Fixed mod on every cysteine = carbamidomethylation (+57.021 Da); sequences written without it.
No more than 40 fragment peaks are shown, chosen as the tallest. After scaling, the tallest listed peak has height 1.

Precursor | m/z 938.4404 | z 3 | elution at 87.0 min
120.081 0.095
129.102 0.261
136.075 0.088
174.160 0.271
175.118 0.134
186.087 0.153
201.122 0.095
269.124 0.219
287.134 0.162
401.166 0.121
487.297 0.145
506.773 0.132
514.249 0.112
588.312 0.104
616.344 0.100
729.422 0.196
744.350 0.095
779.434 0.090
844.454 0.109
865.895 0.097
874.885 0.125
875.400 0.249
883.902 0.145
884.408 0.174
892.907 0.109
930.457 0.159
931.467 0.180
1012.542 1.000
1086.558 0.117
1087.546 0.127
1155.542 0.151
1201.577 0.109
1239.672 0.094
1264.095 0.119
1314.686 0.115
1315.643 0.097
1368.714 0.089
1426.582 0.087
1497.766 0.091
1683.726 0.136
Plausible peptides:
- ANTAQEQQYGSHEENLPADLEALQR via the M+1 peak, probability 0.45
- ANTAQEQ[Deamidated]QYGSHEENLPADLEALQR, probability 0.15
- ANTAQ[Deamidated]EQQYGSHEENLPADLEALQR, probability 0.15
- ANTAQEQQ[Deamidated]YGSHEENLPADLEALQR, probability 0.15
Source protein: Gap junction gamma-1 protein (GJC1, P36383)
Residues: 316-340
Organism: Homo sapiens
Measured neutral mass: 2812.299 Da (M+1 peak)
Fragment matches (top candidate): 1012.542 (y9), 269.124 (b3-H2O), 729.422 (y6), 287.134 (b3), 186.087 (b2), 1155.542 (y20-NH3(2+)), 487.297 (y4), 175.118 (y1), 506.773 (y9(2+)), 844.454 (y7), 616.344 (y5), 1239.672 (y11), 1497.766 (y13), 1368.714 (y12), 136.075 (imm. Y), 1426.582 (b13-H2O)

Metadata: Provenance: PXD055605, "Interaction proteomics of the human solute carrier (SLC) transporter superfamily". Sample origin: Homo sapiens. Recorded for this sample: strain: HEK 293 Jump In T-REx; material: cells; genotype: overexpression of strep-HA-tagged SLC15A3; treatment: doxycycline induction; dose: 1 µg/mL doxycycline; time: 24 h induction; medium: high-glucose DMEM with 10% FBS; extract: StrepTactin affinity purification. The protease here was trypsin. Mass spectrometer Q Exactive, fragmentation HCD.